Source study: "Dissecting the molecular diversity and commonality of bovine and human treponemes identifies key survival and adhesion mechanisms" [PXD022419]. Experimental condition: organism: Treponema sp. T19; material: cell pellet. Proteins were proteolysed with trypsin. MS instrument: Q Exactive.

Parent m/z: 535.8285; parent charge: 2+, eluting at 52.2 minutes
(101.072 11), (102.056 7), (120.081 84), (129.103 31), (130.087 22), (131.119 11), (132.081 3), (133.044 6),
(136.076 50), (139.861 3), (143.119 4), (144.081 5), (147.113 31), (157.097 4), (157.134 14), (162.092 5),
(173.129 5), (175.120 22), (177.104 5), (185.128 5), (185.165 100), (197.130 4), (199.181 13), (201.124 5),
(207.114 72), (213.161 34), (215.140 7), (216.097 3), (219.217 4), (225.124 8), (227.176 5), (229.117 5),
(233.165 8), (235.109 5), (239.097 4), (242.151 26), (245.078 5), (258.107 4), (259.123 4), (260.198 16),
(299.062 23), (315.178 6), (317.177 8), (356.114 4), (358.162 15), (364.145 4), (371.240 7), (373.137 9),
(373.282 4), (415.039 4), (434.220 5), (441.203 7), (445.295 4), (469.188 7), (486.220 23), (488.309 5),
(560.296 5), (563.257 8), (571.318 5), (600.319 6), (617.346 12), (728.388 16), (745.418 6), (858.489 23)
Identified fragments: 101.072: Q immonium, 102.056: E immonium, 129.103: y1-H2O, 130.087: y1-NH3, 147.113: y1, 185.165: a2, 213.161: b2, 260.198: y2, 358.162: internal EDI, 373.137: internal QED, 373.282: y3, 486.220: internal LQED, 488.309: y4, 728.388: y6-NH3, 745.418: y6, 858.489: y7
Best match: LVLQEDILK
P(correct): 99%
PTMs: none
Theoretical neutral mass: 1069.6383 Da
Explained intensity: 40%
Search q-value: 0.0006
Source protein: 3-dehydroquinate synthase (HMPREF9195_01933, A0AA87NTQ3)
Precursor neutral mass: 1069.642 Da
Stretches of unproven order: L1-V2, Q4-E5